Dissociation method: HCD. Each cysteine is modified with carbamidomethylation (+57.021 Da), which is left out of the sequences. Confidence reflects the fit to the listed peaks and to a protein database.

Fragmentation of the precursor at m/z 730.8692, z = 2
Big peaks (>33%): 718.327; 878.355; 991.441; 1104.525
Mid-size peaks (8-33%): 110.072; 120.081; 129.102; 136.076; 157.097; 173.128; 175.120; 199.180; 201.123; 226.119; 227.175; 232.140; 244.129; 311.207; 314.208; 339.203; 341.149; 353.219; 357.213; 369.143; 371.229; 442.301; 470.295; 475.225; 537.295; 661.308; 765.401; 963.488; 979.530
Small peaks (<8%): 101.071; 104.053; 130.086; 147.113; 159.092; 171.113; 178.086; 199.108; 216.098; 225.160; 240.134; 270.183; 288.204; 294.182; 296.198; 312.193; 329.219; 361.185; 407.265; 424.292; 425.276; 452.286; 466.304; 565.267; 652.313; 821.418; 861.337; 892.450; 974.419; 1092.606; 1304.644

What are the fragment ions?
y7	878.355
y8	991.441
y6	718.327
y9	1104.525
b4-H2O	339.203
a2	129.102
b3	244.129
b3-H2O	226.119
internal SL	201.123
b2	157.097
internal SL-CO	173.128
y2	232.140
b4	357.213
b5	470.295
internal SLL	314.208
y1	175.120
a5	442.301
internal LL-CO	199.180
y4	475.225
internal LL	227.175
y5	661.308
a4	329.219
y11	1304.644
b5-H2O	452.286
y7-NH3	861.337
internal SLL-H2O	296.198
y3	361.185
immonium W	159.092
y8-NH3	974.419

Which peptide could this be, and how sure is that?
1) GVSLLICGWNEGR - 0.99